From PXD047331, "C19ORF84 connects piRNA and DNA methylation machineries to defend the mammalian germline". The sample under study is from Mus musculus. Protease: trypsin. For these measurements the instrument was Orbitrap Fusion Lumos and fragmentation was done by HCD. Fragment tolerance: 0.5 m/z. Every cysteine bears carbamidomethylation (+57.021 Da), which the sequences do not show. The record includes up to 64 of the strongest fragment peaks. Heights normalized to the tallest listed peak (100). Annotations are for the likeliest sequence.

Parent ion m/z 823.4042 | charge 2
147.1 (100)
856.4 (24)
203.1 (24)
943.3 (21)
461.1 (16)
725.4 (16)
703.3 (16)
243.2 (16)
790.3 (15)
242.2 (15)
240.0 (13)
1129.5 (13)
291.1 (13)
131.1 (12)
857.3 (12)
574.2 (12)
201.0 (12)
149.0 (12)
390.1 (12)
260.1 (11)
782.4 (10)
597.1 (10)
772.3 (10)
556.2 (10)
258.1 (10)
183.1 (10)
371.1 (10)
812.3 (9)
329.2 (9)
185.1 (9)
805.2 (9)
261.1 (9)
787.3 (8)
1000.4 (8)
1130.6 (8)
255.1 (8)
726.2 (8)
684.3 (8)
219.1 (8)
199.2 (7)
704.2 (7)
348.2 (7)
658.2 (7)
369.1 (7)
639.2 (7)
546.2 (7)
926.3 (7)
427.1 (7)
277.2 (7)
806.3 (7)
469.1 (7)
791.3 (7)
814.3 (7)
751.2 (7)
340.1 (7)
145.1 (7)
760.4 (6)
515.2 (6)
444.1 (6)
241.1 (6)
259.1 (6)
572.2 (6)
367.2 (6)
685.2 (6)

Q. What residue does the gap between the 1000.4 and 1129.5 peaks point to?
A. The gap is 129.1, which matches glutamate (E), residue mass 129.0.

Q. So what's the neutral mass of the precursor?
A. Taking the proton mass 1.00728 off the m/z and then multiplying by 2 gives 1644.794 Da.

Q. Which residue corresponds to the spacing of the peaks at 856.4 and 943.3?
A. It works out to 86.9, which fits serine (S) (residue mass 87.0).

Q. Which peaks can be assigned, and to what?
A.
* 856.4 = y_7
* 943.3 = y_8
* 461.1 = b_4
* 703.3 = b_6
* 243.2 = b_2-H2O or y_2-NH3
* 790.3 = b_7
* 1129.5 = b_10
* 857.3 = y_7 isotope
* 574.2 = b_5
* 390.1 = b_3
* 260.1 = y_2
* 772.3 = b_7-H2O
* 556.2 = b_5-H2O
* 371.1 = y_3-NH3
* 261.1 = b_2
* 1000.4 = b_9
* 1130.6 = b_10 isotope
* 704.2 = b_6 isotope
* 546.2 = a_5
* 926.3 = y_8-NH3
* 791.3 = b_7 isotope
* 814.3 = precursor-H2O(2+)

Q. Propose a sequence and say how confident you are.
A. LM(ox)EALESPLEEQQI (99%)

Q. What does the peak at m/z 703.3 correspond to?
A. The peak at m/z 703.3 is the ion b_6, which here means the first 6 residues (LMEALE), charge 1+.